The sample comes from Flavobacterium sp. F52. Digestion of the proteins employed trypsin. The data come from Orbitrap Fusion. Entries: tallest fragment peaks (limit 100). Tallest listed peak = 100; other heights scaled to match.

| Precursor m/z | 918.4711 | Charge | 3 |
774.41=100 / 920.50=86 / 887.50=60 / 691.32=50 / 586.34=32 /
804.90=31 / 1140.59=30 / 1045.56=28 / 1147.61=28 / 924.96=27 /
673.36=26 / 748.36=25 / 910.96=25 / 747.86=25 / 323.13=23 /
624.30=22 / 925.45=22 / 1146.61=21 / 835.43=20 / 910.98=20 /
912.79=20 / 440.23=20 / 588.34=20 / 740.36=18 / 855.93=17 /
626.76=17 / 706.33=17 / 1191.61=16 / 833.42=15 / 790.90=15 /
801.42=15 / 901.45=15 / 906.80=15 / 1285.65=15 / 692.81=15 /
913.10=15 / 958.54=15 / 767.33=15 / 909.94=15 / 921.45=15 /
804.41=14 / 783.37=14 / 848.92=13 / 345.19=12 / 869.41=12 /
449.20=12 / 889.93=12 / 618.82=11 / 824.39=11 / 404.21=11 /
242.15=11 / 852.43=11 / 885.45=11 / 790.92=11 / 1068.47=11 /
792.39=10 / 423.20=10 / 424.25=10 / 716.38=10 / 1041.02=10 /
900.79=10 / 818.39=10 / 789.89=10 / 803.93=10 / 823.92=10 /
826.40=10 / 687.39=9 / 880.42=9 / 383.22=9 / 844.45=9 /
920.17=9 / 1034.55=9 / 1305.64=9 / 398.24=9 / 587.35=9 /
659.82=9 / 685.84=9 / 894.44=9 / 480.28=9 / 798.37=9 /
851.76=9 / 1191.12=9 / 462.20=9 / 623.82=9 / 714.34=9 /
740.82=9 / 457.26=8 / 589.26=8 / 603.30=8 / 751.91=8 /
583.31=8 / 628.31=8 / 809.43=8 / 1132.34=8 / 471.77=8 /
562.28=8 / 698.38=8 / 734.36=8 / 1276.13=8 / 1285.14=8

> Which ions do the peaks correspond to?
586.34 y5; 673.36 y6 +S; 774.41 y7 +T; 887.50 y8 +L; 958.54 y9 +A; 1045.56 y10 +S; 1146.61 y11 +T; 1140.59 y21²⁺; 1191.12 y22²⁺ +T; 1285.14 y24²⁺ +GM; 242.15 b3 +IAG; 691.32 b13²⁺; 747.86 b14²⁺ +I; 804.41 b15²⁺ +I; 1041.02 b20²⁺; 1276.13 y24-H2O²⁺; 889.93 b17-NH3²⁺; 924.96 b18-H2O²⁺; 925.45 b18-NH3²⁺; 912.79 p-NH3³⁺; 440.23 PWGV internal; 748.36 b14²⁺ M+1; 1147.61 y11 M+1; 1191.61 y22²⁺ M+1; 1285.65 y24²⁺ M+1

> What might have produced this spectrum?
IAGMTTDTEFKADIITSALTSPWGVK (firm)

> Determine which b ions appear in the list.
b3, b13, b14, b15 and b20.

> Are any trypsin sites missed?
1 skipped, after K11.